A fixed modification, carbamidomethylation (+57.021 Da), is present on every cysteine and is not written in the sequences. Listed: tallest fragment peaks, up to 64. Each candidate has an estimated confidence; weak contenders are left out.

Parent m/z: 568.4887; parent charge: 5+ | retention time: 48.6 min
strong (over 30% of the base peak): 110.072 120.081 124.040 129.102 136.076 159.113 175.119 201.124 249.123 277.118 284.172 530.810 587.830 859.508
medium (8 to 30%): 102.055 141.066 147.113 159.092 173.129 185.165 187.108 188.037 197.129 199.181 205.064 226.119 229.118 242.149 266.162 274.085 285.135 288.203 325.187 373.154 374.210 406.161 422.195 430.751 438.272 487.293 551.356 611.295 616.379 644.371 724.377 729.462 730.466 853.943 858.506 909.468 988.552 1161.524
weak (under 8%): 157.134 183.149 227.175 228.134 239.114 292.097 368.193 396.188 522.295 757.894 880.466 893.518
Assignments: 175.119 [y1 +R] | 374.210 [y6²⁺] | 430.751 [y7²⁺ +I] | 487.293 [y8²⁺ +L] | 530.810 [y9²⁺ +S] | 587.830 [y10²⁺ +N] | 644.371 [y11²⁺ +L] | 205.064 [b2 +GM(ox)] | 292.097 [b3 +S] | 141.066 [b2-CH4SO] | 274.085 [b3-H2O] | 373.154 [b4-H2O] | 110.072 [imm(H)]
Match: GM(ox)SVSDLADKLSTDDLNSLIAHAHRR, probability 90%
Matched intensity: 24%
Bond coverage: 9 of 25
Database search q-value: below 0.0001
Likely interfering peptide: FEELTNLIR, charge 2, m/z 567.81; its peaks: 277.118 [b2] | 288.203 [y2] | 406.161 [b3] | 616.379 [y5] | 729.462 [y6] | 858.506 [y7]

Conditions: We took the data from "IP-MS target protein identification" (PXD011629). Monoclonal antibodies were used to immunoprecipitate their target proteins from cell culture extracts, maize or zebrafish tissue lysates. The specific bands, identified by comparison with a negative antibody control on SDS-PAGE and Western blot, were excised and analysed by LC-MS/MS to identify the antigen. Sample details: material: SDS-PAGE gel band of immunoprecipitate; treatment: immunoprecipitation with monoclonal antibody; extract: antibody pull-down, in-gel digest. Digestion enzyme: trypsin. The spectra were recorded with HCD fragmentation.